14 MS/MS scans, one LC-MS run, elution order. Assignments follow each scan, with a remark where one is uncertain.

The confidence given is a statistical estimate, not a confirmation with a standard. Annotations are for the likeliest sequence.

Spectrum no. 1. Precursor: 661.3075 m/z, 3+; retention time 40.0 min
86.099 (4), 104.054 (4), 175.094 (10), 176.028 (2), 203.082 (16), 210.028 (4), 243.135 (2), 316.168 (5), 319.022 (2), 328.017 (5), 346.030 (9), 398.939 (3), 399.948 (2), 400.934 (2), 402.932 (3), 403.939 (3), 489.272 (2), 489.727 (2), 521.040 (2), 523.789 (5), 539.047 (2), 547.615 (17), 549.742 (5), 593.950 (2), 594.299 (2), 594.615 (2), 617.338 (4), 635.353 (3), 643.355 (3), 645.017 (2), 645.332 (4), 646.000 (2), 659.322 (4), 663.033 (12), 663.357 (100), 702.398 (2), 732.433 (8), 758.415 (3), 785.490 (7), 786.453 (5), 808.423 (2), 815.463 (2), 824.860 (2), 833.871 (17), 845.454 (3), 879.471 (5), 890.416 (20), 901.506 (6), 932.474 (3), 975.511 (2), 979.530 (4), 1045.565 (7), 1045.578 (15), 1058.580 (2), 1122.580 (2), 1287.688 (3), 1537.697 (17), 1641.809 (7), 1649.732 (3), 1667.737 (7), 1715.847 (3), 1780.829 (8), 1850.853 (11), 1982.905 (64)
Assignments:
104.054 → imm(M)
203.082 → b2
316.168 → b3
732.433 → y7
824.860 → y15-H2O 2+
833.871 → y15 2+
879.471 → y8
890.416 → y16 2+
1537.697 → y14
1850.853 → y17
Sequence: MALEGNDENEM[Oxidation]GTTAVRK, 0.60; or MALEGNDENEM[Oxidation]GTTAVKR, 0.25
The evidence is split between these peptides.

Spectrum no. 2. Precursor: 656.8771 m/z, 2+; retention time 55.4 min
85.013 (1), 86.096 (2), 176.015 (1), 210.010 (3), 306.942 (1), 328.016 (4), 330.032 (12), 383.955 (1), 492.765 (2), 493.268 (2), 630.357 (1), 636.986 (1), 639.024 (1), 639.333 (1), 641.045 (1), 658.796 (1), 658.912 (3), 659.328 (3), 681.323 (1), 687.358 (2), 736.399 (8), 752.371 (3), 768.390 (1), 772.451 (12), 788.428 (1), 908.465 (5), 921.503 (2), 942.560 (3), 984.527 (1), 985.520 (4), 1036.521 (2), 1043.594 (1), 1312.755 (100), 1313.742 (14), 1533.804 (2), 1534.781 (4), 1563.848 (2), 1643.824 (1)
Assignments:
86.096 → imm(L/I)
772.451 → y7
942.560 → y9
1312.755 → precursor
Sequence: IDAAGLPKDALTK, 0.60

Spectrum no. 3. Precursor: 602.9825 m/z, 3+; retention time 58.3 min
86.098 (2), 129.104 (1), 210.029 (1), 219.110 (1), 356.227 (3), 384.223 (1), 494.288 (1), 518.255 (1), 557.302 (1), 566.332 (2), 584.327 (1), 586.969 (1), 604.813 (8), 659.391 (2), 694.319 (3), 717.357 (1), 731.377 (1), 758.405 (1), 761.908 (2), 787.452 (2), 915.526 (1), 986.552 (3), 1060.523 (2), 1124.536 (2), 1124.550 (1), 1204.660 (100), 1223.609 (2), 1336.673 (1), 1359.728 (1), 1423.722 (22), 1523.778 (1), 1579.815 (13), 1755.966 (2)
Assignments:
86.098 → imm(L/I)
356.227 → a5
384.223 → b5
566.332 → b7-H2O
694.319 → y6
761.908 → y14 2+
1124.536 → y10
1223.609 → y11
1336.673 → y12
1359.728 → y13-CH4SO
1423.722 → y13
1579.815 → y15
Sequence: GGLGVSIVSTNKGVM[Oxidation]TDR, 0.90
Modifications: oxidation on M15 | Calculated mass: 1805.9305 Da | Error: -2.7 ppm

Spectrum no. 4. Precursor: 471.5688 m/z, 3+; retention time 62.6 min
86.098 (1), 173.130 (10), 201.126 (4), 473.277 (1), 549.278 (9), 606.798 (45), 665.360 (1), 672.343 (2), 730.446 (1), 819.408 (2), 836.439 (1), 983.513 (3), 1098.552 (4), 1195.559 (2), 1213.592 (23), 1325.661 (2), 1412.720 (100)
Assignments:
86.098 → imm(L/I)
173.130 → a2
201.126 → b2
549.278 → y9 2+
606.798 → y10 2+
672.343 → y6-NH3
819.408 → y7-NH3
836.439 → y7
983.513 → y8
1195.559 → y10-NH3
1325.661 → y11
Sequence: SLDNFFGRETAR, 0.90
Modifications: none | Calculated mass: 1411.6844 Da | Error: +0.1 ppm

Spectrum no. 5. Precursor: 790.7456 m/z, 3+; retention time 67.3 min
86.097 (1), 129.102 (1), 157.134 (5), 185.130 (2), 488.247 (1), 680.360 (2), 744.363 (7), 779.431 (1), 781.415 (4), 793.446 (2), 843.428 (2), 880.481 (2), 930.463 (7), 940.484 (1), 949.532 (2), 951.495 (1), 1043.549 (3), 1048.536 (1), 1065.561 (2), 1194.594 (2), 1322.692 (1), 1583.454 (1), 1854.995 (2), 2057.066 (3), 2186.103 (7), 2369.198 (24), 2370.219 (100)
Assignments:
86.097 → imm(L/I)
129.102 → y1-H2O
157.134 → a2
185.130 → b2
680.360 → y6
779.431 → y7
880.481 → y8
1048.536 → b10
1065.561 → y10
1194.594 → y11
1322.692 → y12
1854.995 → y17
2057.066 → y19
2186.103 → y20
2370.219 → precursor
Sequence: AIESDGFKSLKEGQTVSFVAEK, 0.90
Modifications: none | Calculated mass: 2369.2115 Da | Error: +1.5 ppm

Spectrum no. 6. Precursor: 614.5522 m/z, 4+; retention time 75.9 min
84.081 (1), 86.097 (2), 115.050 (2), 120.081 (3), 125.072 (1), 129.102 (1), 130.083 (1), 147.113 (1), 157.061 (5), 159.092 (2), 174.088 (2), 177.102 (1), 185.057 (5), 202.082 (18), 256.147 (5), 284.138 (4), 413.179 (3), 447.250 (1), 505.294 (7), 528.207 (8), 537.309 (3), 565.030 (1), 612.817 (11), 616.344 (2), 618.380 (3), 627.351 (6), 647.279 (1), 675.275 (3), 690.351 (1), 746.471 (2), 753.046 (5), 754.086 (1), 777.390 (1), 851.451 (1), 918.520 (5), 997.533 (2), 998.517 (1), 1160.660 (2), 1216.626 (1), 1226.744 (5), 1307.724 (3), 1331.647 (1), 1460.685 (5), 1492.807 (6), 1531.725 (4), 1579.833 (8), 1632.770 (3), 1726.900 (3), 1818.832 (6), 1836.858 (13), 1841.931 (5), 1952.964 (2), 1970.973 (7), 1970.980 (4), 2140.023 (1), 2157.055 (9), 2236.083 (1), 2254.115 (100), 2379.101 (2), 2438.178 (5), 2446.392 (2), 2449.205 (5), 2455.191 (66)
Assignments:
84.081 → imm(K-NH3)
86.097 → imm(L/I)
120.081 → imm(F)
129.102 → y1-H2O
147.113 → y1
159.092 → imm(W)
174.088 → a2
185.057 → b2-NH3
202.082 → b2
284.138 → int PW
413.179 → int PWE
505.294 → y5
528.207 → int PWED
618.380 → y6
675.275 → int PWEDF
746.471 → y7
918.520 → y9
1160.660 → y11
1307.724 → y12
1492.807 → y14
1579.833 → y15
1726.900 → y16
1841.931 → y17
1952.964 → y18-H2O
1970.980 → y18
2140.023 → y19-NH3
2157.055 → y19
2236.083 → y20-H2O
2254.115 → y20
2455.191 → precursor
Sequence: SNPWEDFSGQFNKGDKISGTIK, 0.99
Modifications: none | Calculated mass: 2454.1816 Da | Error: -0.8 ppm

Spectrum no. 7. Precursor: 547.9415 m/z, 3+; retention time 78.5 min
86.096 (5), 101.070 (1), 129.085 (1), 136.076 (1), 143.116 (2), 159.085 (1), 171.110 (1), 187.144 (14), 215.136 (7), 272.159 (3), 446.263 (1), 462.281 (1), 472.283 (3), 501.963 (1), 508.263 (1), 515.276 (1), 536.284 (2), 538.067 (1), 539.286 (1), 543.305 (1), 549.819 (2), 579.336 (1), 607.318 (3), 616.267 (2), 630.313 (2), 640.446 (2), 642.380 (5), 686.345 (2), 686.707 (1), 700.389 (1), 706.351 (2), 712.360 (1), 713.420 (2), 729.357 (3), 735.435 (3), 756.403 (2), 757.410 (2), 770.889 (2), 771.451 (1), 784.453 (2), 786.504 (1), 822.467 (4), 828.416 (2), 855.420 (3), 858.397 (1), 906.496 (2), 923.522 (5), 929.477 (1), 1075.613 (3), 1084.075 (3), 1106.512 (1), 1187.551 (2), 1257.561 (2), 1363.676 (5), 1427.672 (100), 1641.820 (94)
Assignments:
86.096 → imm(L/I)
143.116 → int LG-CO
171.110 → int LG
187.144 → a2
215.136 → b2
272.159 → b3
543.305 → b6
770.889 → y13 2+
1257.561 → y10
1363.676 → y12-CH4SO
1427.672 → y12
Sequence: TLGLASIDRDMM[Oxidation]FR, 0.45; or TLGLASIDRDM[Oxidation]MFR, 0.30
These differ only in where the modification sits.

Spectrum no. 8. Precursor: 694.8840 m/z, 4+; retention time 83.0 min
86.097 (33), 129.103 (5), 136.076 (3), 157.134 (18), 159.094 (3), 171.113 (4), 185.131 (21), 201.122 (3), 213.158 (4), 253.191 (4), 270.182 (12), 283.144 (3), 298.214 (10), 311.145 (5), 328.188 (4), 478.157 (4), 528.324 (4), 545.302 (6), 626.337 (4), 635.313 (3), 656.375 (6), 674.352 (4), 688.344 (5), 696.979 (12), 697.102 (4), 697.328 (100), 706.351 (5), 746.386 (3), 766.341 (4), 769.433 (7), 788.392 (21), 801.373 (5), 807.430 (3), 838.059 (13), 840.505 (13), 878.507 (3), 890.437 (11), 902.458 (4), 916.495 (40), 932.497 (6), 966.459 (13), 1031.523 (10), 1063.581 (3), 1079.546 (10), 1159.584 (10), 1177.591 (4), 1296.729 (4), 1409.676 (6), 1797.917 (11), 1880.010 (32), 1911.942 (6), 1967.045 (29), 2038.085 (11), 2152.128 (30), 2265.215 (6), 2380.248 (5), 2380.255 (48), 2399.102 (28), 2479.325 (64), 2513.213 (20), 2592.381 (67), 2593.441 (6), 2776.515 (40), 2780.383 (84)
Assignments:
86.097 → imm(L/I)
157.134 → a2
159.094 → imm(W)
185.131 → b2
298.214 → b3
328.188 → int IVD
528.324 → y4
656.375 → y5
840.505 → y7
1177.591 → b12-NH3
1880.010 → y16
1967.045 → y17
2038.085 → y18
2152.128 → y19
2265.215 → y20
2380.248 → y21
2479.325 → y22
2592.381 → y23
2776.515 → precursor
Sequence: AIIVDLNASPEARWEATVALQKQPR, 0.90
Modifications: none | Calculated mass: 2775.5032 Da | Error: +1.3 ppm

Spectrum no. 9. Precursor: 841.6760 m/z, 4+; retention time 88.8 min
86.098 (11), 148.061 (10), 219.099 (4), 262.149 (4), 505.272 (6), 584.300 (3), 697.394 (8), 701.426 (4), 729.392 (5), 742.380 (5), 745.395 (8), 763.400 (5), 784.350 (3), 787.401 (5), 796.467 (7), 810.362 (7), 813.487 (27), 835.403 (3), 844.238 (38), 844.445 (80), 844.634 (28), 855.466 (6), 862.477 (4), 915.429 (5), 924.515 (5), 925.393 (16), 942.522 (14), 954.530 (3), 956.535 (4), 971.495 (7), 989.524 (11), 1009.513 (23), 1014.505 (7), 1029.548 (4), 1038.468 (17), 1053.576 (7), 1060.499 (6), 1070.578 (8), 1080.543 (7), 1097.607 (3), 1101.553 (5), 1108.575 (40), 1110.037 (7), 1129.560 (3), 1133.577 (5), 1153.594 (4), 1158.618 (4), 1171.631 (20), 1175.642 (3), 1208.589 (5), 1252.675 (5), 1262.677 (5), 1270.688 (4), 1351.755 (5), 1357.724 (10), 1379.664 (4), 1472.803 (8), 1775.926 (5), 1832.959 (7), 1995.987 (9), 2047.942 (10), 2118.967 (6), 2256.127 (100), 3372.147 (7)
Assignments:
86.098 → imm(L/I)
262.149 → y2
505.272 → y4
745.395 → b8-H2O
763.400 → b8
862.477 → b9
989.524 → y9
1009.513 → b10
1070.578 → y10-H2O
1108.575 → b11
1129.560 → b22-H2O 2+
1158.618 → y11-NH3
1175.642 → y11
1262.677 → y12
1357.724 → y13-H2O
1472.803 → y14
1775.926 → y17
1832.959 → y18
1995.987 → y19
2256.127 → y21
Sequence: AHPSILGSVM[Oxidation]VPYYGSDTPLSSVANVTVKDSR, 0.90
Modifications: oxidation on M10 | Calculated mass: 3362.6817 Da | Error: -2.0 ppm

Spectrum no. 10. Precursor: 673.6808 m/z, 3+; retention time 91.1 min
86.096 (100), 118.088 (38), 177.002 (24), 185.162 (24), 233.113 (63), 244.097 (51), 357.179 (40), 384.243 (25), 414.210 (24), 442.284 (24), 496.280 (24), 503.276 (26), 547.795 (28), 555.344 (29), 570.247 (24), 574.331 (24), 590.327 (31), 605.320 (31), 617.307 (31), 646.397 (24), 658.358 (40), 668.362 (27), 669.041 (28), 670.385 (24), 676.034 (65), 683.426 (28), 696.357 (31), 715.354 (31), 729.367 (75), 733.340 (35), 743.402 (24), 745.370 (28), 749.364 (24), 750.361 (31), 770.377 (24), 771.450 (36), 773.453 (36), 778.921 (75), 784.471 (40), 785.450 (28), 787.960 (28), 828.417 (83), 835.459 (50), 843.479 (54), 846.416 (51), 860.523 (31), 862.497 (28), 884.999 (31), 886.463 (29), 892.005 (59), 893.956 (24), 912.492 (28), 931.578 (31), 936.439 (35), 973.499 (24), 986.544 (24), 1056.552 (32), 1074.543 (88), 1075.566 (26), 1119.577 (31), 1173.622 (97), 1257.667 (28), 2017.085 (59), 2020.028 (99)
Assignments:
86.096 → imm(L/I)
118.088 → y1
233.113 → y2
357.179 → int IDQ
733.340 → y7
750.361 → b7
828.417 → y8-H2O
846.416 → y8
1056.552 → b11-H2O
1074.543 → b11
1173.622 → b12
Sequence: VTLSTTM[Oxidation]GPGLVIDQGSLDV, 0.90
Modifications: oxidation on M7 | Calculated mass: 2018.0242 Da | Error: -1.8 ppm

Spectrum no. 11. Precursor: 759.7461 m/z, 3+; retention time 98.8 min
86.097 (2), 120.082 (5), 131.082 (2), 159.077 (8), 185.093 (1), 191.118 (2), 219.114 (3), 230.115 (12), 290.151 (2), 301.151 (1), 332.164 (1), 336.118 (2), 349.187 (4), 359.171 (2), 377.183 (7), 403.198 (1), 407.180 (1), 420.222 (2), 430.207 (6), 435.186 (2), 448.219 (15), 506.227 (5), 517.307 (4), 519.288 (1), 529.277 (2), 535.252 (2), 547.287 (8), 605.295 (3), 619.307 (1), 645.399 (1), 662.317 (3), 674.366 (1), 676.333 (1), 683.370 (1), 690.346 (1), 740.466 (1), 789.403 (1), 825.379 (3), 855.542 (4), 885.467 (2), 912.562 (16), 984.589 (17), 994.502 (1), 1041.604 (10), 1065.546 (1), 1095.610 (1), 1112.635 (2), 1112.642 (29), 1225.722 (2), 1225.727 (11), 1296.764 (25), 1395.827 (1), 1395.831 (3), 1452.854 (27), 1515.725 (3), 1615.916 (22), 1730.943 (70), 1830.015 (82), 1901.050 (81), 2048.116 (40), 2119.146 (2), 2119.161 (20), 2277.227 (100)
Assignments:
86.097 → imm(L/I)
120.082 → imm(F)
131.082 → a2
159.077 → b2
191.118 → int AF-CO
219.114 → int AF
230.115 → b3
290.151 → int AAF
336.118 → int DYG
349.187 → a4
359.171 → b4-H2O
377.183 → b4
420.222 → a5
430.207 → b5-H2O
435.186 → int VDYG
448.219 → b5
517.307 → y5
529.277 → b6-H2O
547.287 → b6
645.399 → y6
662.317 → b7
825.379 → b8
855.542 → y8
912.562 → y9
1041.604 → y10
1095.610 → y22 2+
1112.642 → y11
1225.727 → y12
1296.764 → y13
1395.831 → y14
1452.854 → y15
1615.916 → y16
1730.943 → y17
1830.015 → y18
1901.050 → y19
2048.116 → y20
2119.161 → y21
2277.227 → precursor
Sequence: SAAFAVDYGVAIAEGPLKGLTAR, 0.99
Modifications: none | Calculated mass: 2276.2165 Da | Error: -0.0 ppm

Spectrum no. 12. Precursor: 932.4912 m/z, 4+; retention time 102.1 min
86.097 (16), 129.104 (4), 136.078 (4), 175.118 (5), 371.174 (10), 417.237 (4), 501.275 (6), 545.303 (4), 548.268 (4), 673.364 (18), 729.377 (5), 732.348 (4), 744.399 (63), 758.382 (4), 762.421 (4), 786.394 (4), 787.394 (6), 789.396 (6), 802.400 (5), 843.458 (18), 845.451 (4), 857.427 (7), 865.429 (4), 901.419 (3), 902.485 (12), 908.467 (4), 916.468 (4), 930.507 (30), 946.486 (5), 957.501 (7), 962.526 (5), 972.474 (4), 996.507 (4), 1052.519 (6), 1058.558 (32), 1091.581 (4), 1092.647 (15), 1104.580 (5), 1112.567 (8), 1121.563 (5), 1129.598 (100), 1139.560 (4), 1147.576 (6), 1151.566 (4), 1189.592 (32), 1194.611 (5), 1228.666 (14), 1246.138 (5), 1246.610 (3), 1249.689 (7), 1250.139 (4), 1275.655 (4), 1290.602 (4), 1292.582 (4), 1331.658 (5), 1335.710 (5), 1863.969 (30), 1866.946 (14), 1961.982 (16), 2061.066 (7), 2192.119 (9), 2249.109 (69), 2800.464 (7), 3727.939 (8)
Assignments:
86.097 → imm(L/I)
175.118 → y1
545.303 → y4
673.364 → y5
732.348 → b7
744.399 → y6
843.458 → y7
930.507 → y8
1058.558 → y9
1091.581 → b19 2+
1112.567 → y10-NH3
1129.598 → y10
1228.666 → y11
1250.139 → b22 2+
1863.969 → precursor 2+
Sequence: [Gln->pyro-Glu]-QMGVPVHINIEEIRKPELDGM[Oxidation]LVAQSVAQQLER, 0.85
Modifications: cyclisation to pyroglutamate on the N-terminus and oxidation on M21 | Calculated mass: 3725.9233 Da | Error: +3.3 ppm

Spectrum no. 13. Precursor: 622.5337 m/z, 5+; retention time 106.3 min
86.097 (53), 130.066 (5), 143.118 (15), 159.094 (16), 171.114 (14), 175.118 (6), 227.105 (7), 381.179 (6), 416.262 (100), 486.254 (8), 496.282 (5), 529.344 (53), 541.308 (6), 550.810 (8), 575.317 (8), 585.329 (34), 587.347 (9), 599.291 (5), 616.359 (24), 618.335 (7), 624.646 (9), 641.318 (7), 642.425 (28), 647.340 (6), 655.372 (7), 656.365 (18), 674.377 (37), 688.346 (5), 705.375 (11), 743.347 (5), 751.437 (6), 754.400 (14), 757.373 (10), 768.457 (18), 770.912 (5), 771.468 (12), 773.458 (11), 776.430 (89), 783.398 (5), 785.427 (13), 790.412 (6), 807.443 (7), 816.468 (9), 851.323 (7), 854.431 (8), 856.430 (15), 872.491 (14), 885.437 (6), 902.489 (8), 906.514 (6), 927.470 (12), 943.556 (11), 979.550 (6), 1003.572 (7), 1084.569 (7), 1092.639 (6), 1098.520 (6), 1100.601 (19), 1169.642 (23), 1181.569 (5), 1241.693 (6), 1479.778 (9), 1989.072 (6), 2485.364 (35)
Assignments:
86.097 → imm(L/I)
143.118 → a2
159.094 → imm(W)
171.114 → b2
175.118 → y1
416.262 → y4
496.282 → b5-H2O
529.344 → y5
585.329 → b6
618.335 → b13-H2O 2+
642.425 → y6
656.365 → b7
743.347 → int PTWTWA
770.912 → b15 2+
771.468 → y7
856.430 → b9
927.470 → b10
943.556 → y9
1169.642 → y11
Sequence: AVTELAAEAAKPTWTWAAAPEATELLGAIR, 0.90
Modifications: none | Calculated mass: 3107.6291 Da | Error: +1.0 ppm

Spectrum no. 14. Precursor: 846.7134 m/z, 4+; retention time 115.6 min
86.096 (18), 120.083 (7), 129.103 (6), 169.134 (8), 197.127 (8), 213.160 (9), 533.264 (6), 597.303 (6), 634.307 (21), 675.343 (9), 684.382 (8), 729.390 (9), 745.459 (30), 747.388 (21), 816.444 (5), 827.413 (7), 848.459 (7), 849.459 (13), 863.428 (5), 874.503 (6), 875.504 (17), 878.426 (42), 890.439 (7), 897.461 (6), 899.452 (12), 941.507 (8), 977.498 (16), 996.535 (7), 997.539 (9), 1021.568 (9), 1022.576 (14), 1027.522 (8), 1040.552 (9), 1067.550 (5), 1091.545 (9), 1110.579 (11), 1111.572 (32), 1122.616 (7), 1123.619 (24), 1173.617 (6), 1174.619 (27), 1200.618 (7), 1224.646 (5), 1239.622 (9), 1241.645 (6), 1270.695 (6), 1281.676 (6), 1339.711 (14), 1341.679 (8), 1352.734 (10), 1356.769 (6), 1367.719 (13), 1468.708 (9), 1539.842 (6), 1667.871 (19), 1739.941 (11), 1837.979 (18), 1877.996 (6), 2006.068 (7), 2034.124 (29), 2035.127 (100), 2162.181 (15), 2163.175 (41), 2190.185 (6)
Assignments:
86.096 → imm(L/I)
129.103 → y1-H2O
213.160 → b2
827.413 → y7
897.461 → b9
996.535 → b10
997.539 → b10 iso1
1021.568 → y9-H2O
1110.579 → b11
Sequence: VLLVANGDDVNIGAPVVAGATVVAEVISQGRHDK, 0.60

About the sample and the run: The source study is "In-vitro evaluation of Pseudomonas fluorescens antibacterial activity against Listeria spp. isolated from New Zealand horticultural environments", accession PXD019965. organism=Pseudomonas fluorescens. Pseudomonas fluorescens isolates from an apple packhouse that inhibit Listeria on solid media were profiled by whole-cell lysate proteomics to compare secretion system proteins, especially the type VI secretion system, among strains. Four strains were analysed. Sample details: material: cells; medium: BHI broth; time: 24 h growth; extract: whole-cell lysate, tryptic digest. Peptides were generated by digestion with trypsin. MS used: TripleTOF 6600.